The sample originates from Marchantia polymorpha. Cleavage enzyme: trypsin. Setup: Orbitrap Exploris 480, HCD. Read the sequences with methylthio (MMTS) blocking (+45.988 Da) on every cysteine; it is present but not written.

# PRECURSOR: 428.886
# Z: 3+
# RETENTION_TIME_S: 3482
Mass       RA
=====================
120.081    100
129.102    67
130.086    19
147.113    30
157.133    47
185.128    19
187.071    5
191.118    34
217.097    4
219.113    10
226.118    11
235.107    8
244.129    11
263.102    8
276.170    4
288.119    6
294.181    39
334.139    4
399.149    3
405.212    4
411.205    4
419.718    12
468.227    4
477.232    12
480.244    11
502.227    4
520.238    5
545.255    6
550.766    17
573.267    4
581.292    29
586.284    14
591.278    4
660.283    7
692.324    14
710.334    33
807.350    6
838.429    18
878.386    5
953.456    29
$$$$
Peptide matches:
  LAFDKETGEFK, firm
Modifications: none
Molecular formula: C59H89N13O19
Backbone bonds with an ion: 9 of 10
Precursor neutral mass: 1283.636 Da
What each peak is:
ion	m/z
y1	147.113
y2	294.181
y4	480.244
y5	581.292
y6	710.334
y7	838.429
y7(2+)	419.718
y8	953.456
y8(2+)	477.232
y9(2+)	550.766
y10(2+)	586.284
b2	185.128
y1-18	129.102
y1-17	130.086
y2-18	276.170
y3-18	405.212
y6-18	692.324
y7-17(2+)	411.205
y8-18(2+)	468.227
a2	157.133
int(GE)	187.071
int(AF-28)	191.118
int(AF)	219.113
int(FD-28)	235.107
int(DK)	244.129
int(FD)	263.102
int(ETG)	288.119
int(AFD)	334.139
int(FDKE)	520.238
imm(F)	120.081